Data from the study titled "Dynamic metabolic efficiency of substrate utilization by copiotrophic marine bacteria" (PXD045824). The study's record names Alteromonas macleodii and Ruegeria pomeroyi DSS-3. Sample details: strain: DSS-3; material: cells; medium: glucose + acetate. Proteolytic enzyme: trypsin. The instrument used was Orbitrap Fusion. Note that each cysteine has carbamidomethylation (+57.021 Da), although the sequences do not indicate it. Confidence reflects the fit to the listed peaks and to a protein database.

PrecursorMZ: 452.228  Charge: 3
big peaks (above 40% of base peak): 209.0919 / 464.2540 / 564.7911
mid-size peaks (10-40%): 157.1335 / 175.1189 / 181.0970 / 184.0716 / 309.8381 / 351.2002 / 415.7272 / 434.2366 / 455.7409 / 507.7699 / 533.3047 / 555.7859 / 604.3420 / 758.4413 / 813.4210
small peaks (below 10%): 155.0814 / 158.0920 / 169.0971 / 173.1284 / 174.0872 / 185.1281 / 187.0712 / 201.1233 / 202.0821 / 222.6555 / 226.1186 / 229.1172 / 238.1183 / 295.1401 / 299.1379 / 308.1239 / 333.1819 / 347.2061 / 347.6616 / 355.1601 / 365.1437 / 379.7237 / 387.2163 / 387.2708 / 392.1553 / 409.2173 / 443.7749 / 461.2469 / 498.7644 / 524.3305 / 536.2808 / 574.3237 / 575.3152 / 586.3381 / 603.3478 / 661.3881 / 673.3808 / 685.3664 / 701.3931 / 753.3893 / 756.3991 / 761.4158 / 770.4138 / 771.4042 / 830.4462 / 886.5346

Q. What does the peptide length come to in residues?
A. Number of residues: 13.

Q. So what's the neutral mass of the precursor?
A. Result 1353.662 Da; calc: (m/z − 1.00728) × 3.

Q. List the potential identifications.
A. EPGGSPGAEEIRR - almost certain

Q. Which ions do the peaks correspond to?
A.
- y1, 175.1189
- y3^2+, 222.6555
- y6^2+, 387.2163
- y7, 830.4462
- y7^2+, 415.7272
- y8^2+, 464.2540
- y9^2+, 507.7699
- y10^2+, 536.2808
- y11^2+, 564.7911
- y12^3+, 409.2173
- y1-17, 158.0920
- y5-17, 685.3664
- y6-17, 756.3991
- y7-17, 813.4210
- y8-17^2+, 455.7409
- y9-18^2+, 498.7644
- y11-18^2+, 555.7859
- b2-18, 209.0919
- internal-PG, 155.0814
- internal-GGS-18, 184.0716
- internal-GGS, 202.0821
- internal-PGA, 226.1186
- internal-PGAE, 355.1601
Looks chimeric with: ALDAVKPHHIVR, 3+, precursor 452.60. Ions: b2 185.1281, y3 387.2708, y4 524.3305, y5 661.3881, y6 758.4413, y7 886.5346